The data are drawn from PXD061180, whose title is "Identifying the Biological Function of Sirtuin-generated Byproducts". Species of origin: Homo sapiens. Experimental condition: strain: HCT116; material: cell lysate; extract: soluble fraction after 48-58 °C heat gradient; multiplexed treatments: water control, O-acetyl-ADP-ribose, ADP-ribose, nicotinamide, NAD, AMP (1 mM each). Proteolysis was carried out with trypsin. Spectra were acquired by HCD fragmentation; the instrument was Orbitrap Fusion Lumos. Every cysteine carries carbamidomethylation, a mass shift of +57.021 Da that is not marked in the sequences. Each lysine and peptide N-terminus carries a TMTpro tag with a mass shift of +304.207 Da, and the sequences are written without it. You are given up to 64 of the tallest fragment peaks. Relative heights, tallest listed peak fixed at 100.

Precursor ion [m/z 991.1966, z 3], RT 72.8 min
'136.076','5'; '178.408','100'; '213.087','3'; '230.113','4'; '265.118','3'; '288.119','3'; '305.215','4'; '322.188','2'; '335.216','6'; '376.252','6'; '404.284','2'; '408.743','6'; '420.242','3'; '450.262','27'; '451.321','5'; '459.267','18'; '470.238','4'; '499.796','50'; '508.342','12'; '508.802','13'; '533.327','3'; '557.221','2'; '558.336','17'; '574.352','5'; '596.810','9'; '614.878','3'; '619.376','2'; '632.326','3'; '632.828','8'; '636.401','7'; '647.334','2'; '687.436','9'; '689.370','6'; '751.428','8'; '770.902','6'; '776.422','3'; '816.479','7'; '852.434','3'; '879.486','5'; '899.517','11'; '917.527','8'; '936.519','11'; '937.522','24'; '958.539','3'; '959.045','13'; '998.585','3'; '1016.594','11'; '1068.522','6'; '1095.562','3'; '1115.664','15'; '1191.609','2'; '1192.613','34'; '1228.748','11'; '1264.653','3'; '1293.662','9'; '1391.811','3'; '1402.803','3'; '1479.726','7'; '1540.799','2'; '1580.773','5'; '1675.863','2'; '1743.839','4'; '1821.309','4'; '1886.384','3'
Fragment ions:
m/z 451.321: y1 +K
m/z 508.342: y2 +G
m/z 636.401: y3 +Q
m/z 751.428: y4 +D
m/z 879.486: y5 +Q
m/z 1095.562: y7 +SE
m/z 1192.613: y8 +P
m/z 596.810: y8²⁺
m/z 1293.662: y9 +T
m/z 647.334: y9²⁺
m/z 1479.726: y11 +GE
m/z 1580.773: y12 +T
m/z 1743.839: y13 +Y
m/z 376.252: b1 +A
m/z 574.352: b3 +PT
m/z 687.436: b4 +I
m/z 816.479: b5 +E
m/z 917.527: b6 +T
m/z 1016.594: b7 +V
m/z 1115.664: b8 +V
m/z 1228.748: b9 +L
m/z 1391.811: b10 +Y
m/z 619.376: y3-NH3
m/z 899.517: b6-H2O
m/z 998.585: b7-H2O
m/z 288.119: internal TGE
m/z 557.221: internal PSEQD
m/z 136.076: imm(Y)
m/z 305.215: whole tag
Peptide call: APTIETVVLYTGETPSEQDQGK [confident]
Calculated monoisotopic mass: 2970.5683 Da
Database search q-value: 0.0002
Residues whose order the peaks leave open: P2-T3, G12-E13, S16-E17